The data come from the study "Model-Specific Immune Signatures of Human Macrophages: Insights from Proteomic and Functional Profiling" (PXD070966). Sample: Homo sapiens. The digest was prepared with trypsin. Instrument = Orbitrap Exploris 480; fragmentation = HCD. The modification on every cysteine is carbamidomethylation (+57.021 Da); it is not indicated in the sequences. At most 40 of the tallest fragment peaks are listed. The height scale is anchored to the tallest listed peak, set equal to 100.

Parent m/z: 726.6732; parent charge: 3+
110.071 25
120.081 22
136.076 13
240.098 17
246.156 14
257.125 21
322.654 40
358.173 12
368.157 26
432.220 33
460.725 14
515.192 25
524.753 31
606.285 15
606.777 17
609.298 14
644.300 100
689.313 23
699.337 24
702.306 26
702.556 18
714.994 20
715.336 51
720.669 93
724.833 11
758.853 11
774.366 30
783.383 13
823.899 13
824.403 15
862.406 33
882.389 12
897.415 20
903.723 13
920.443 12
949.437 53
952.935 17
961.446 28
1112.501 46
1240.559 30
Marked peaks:
246.156	y2 +AR
432.220	y4 +GE
644.300	y6 +PD
322.654	y6^2+
715.336	y7 +A
358.173	y7^2+
862.406	y8 +F
949.437	y9 +S
1112.501	y10 +Y
1240.559	y11 +Q
689.313	y12^2+ +H
724.833	y13^2+ +A
774.366	y14^2+ +V
823.899	y15^2+ +V
897.415	y16^2+ +M[+15.9949]
961.446	y17^2+ +Q
257.125	b2 +QQ
952.935	y17-NH3^2+
240.098	b2-NH3
368.157	b3-NH3
515.192	b4-NH3
783.383	b7-H2O
920.443	b8-H2O
460.725	b8-H2O^2+
524.753	b9-H2O^2+
606.285	b10-H2O^2+
606.777	b10-NH3^2+
758.853	b13-H2O^2+
720.669	precursor-H2O^3+
110.071	H immonium
120.081	F immonium
136.076	Y immonium
824.403	y15^2+ M+1
Proposed sequence: QQQM[+15.9949]VVAHQYSFAPDGEAR (99%)
Mods: oxidation on M4
Formula: C93H140N28O31S
Precursor error: +0.8 ppm
Share of listed intensity explained: 88%
Bonds covered: 14 of 18
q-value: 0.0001
Observed mass: 2176.998 Da
Order not shown by the fragments: P14-D15, G16-E17, A18-R19